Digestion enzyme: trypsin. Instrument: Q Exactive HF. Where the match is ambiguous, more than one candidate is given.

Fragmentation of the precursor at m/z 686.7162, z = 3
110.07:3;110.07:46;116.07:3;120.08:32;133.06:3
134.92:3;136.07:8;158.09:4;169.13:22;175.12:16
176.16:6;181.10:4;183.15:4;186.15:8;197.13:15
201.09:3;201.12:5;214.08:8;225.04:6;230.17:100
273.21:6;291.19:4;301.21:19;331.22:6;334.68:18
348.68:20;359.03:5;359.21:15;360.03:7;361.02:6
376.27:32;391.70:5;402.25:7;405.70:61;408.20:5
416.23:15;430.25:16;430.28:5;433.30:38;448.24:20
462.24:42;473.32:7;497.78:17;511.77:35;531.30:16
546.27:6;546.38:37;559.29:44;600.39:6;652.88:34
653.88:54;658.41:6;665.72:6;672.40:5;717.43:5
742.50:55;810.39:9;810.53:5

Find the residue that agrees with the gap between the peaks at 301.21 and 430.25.
Subtraction gives 129.04, which matches the residue mass of glutamate (E) (129.04).

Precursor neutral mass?
It comes to 2057.127 Da, via (m/z − 1.00728) × 3.

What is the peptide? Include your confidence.
[TMT6plex]-AEEHNIVFM[Oxidation]PVIGK[TMT6plex]
Confidence: 0.99
Next best: n/a

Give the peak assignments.
Imm-H = 110.07, Imm-F = 120.08, internal PV-CO = 169.13, internal PV = 197.13, cleaved tag = 230.17, a_1 = 273.21, b_1 = 301.21, b_4^2+ = 348.68, y_1 = 376.27, a_2 = 402.25, b_5^2+ = 405.70, b_2 = 430.25, y_2 = 433.30, b_6^2+ = 462.24, b_7^2+ = 511.77, a_3 = 531.30, y_3 = 546.38, b_3 = 559.29, y_5 = 742.50, b_5 = 810.39

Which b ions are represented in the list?
b1, b2, b3, b4, b5, b6 and b7.

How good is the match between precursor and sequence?
Since the calculated m/z is 686.7201, the error works out to -5.7 ppm.